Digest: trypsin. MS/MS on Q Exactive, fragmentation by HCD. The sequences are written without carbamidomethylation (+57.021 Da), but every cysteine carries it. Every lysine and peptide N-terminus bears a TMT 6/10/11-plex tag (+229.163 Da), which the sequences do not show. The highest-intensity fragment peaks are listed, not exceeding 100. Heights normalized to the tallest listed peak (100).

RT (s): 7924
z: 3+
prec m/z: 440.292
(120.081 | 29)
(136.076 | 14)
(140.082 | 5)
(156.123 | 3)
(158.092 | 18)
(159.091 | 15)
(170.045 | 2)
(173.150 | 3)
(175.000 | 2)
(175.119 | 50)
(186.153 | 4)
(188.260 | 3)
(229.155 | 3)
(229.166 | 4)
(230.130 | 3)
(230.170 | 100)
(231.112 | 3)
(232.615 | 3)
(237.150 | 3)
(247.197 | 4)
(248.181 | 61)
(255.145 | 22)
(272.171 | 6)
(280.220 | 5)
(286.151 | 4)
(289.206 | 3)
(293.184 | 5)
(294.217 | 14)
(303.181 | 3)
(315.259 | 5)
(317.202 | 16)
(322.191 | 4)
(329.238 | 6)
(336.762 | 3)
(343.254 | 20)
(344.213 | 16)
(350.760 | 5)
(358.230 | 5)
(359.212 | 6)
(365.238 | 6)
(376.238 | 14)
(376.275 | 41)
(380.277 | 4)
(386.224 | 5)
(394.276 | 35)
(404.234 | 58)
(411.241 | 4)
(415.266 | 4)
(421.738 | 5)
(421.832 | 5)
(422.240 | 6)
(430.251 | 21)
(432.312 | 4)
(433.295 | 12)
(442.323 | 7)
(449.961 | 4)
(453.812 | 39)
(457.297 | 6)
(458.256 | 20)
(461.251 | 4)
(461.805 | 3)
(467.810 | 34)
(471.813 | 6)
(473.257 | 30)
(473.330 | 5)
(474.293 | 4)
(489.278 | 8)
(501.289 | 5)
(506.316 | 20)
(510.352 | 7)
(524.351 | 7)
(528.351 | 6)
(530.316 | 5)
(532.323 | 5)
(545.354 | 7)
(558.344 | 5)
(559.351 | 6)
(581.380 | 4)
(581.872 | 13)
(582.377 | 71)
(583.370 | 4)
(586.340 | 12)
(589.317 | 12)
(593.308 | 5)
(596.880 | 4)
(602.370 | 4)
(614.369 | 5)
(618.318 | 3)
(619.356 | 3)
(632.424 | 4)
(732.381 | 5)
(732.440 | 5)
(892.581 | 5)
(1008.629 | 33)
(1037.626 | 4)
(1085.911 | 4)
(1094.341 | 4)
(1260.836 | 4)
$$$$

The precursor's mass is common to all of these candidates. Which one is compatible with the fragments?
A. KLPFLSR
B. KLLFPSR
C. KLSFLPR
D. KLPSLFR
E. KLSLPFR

Option C: KLSFLPR.

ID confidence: 0.99
Ion assignments: imm. F (120.081); y1-NH3 (158.092); y1 (175.119); cleaved tag (230.170); y2-NH3 (255.145); y2 (272.171); b1^2+ (294.217); b2^2+ (350.760); b3^2+ (394.276); b4^2+ (467.810); b5^2+ (524.351); y4 (532.323); y5 (619.356); y6 (732.440)